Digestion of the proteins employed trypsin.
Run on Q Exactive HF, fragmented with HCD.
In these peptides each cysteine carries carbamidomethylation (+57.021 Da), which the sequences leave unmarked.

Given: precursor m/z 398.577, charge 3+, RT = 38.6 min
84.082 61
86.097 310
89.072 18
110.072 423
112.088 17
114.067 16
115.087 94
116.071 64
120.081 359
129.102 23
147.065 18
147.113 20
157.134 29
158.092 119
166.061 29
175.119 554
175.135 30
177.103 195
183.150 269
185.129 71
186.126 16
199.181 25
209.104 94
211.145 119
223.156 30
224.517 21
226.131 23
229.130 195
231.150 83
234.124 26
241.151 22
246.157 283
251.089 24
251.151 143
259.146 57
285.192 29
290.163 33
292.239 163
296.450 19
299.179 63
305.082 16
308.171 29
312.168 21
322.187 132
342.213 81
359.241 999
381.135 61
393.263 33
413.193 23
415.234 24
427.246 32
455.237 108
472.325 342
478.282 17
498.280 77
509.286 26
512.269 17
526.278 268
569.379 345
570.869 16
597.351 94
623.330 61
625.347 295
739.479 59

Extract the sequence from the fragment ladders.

Precursor: m/z 398.577; charge: 3+; neutral mass: 1192.709 Da.

We read the y series from the C-terminus, starting from water plus a proton (19.018):
y1 175.119: +156.101 = R
y2 246.157: +71.038 = A
y3 359.241: +113.084 = L/I
y4 472.325: +113.084 = L/I
y5 569.379: +97.054 = P
y7 739.479: +170.100 = a gap that fits A + V, or G + L/I (order open)
Interval from the last y ion to the full peptide (MH+): 454.24 = residues left unassigned

Starting from a proton (1.007), the b series reads from the N-terminus:
b(n) 455.237: +454.230 = residues left unassigned
b(n) 526.278: +71.041 = A
b(n) 625.347: +99.069 = V

From these steps alone: [454.230]AVPLLAR. L stands for leucine or isoleucine, which have the same mass.

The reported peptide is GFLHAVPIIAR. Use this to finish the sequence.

454.230: GFLH, 454.233 by calculation
The peptide's calculated mass is 1192.708 Da.

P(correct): 99%
What each peak is:
  86.097 L/I immonium
  110.072 H immonium
  112.088 R-NH3 immonium
  120.081 F immonium
  157.134 internal-IA-CO
  158.092 y1-NH3
  175.119 y1
  177.103 a2
  183.150 internal-PI-CO
  185.129 internal-IA
  209.104 internal-HA
  211.145 internal-PI
  223.156 internal-LH-CO
  229.130 y2-NH3
  246.157 y2
  251.151 internal-LH
  285.192 y5++
  308.171 internal-HAV
  322.187 internal-LHA
  342.213 y3-NH3
  359.241 y3
  427.246 a4
  455.237 b4
  472.325 y4
  498.280 a5
  526.278 b5
  569.379 y5
  597.351 a6
  625.347 b6
  739.479 y7